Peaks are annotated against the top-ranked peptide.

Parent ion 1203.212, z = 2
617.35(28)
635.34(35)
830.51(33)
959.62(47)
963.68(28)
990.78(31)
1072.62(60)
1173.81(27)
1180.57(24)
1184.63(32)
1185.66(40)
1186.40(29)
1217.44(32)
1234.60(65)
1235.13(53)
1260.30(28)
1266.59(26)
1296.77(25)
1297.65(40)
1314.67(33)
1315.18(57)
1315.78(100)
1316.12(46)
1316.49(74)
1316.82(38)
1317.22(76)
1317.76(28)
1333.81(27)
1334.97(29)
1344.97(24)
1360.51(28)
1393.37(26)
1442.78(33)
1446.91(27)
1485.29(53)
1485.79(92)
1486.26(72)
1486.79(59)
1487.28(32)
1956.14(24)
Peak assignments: 635.34 [y_3 +ALK[+304.2054]], 963.68 [y_6 +SQL], 1333.81 [y_9 +ELQ], 1446.91 [y_10 +I], 830.51 [b_5], 959.62 [b_6 +E], 1072.62 [b_7 +I], 1314.67 [b_9 +EL], 1442.78 [b_10 +Q], 617.35 [y_3-H2O], 1296.77 [b_9-H2O], 1173.81 [a_8], 1334.97 [y_9+i]
Possible peptides: {"[+304.2054]-NVQALEIELQSQLALK[+304.2054]": "highly likely, 90%"}
Modifications: an iTRAQ 8-plex tag on the N-terminus and an iTRAQ 8-plex tag on K16
Elemental formula: C93[13C]14H185N27[15N]2O32
Theoretical neutral mass: 2404.4151 Da
Matched intensity: 26%
Cleavages seen: 6 of 15
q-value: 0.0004

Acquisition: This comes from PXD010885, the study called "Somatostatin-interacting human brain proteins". Organism: Homo sapiens. Recorded for this sample: material: brain frontal lobe extract; clinical group: non-dementia postmortem; extract: streptavidin affinity capture eluate with biotinylated somatostatin peptide baits; mixed baits: SST28, SST14, SST14Δ7–10 control. The proteins had been digested by trypsin. These are CID spectra acquired on Orbitrap Fusion ETD. Fragment tolerance: 0.5 m/z.